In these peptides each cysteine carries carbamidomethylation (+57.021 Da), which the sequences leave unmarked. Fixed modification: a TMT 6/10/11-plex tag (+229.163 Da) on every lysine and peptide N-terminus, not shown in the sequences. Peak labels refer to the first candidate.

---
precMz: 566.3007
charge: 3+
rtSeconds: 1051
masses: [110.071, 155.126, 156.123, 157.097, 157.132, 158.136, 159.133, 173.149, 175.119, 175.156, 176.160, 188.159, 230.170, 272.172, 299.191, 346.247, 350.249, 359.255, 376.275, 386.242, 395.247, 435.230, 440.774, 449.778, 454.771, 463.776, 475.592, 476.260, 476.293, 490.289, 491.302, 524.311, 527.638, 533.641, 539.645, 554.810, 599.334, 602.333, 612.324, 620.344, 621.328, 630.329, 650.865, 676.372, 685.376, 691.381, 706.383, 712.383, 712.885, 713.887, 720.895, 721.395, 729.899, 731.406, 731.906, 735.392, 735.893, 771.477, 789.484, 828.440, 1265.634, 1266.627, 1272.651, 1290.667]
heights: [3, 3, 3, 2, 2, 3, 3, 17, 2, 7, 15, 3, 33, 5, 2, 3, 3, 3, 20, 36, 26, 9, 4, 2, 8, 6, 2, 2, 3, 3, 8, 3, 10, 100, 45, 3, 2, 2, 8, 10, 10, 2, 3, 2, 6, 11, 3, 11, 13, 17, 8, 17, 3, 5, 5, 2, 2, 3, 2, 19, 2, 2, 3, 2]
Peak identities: {"110.071": "imm H", "230.170": "intact tag", "376.275": "y1+", "386.242": "b3-H3PO4++", "435.230": "b3++", "454.771": "b4-H3PO4++", "490.289": "b5-H3PO4++", "491.302": "y2+", "533.641": "prec-H3PO4+++", "554.810": "b6-H3PO4++", "602.333": "y3-H2O+", "612.324": "b7-H3PO4++", "620.344": "y3+", "650.865": "y7++", "691.381": "y4+", "771.477": "b3-H3PO4+", "828.440": "y5+"}
Peptide candidates: {"S[Phospho]KDHAEDK": "99%"}
Modified residues: phosphorylation on S1; Molecular formula: C61[13C]12H121N15[15N]3O25P; Calculated mass: 1695.8802 Da; Mass error: +0.1 ppm; Matched intensity: 48%; Organism: Rattus norvegicus; Measured neutral mass: 1695.880 Da

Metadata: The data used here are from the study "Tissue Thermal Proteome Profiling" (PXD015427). The sample was sourced from Rattus norvegicus. Protease for the digest: trypsin. These are HCD spectra acquired on Q Exactive.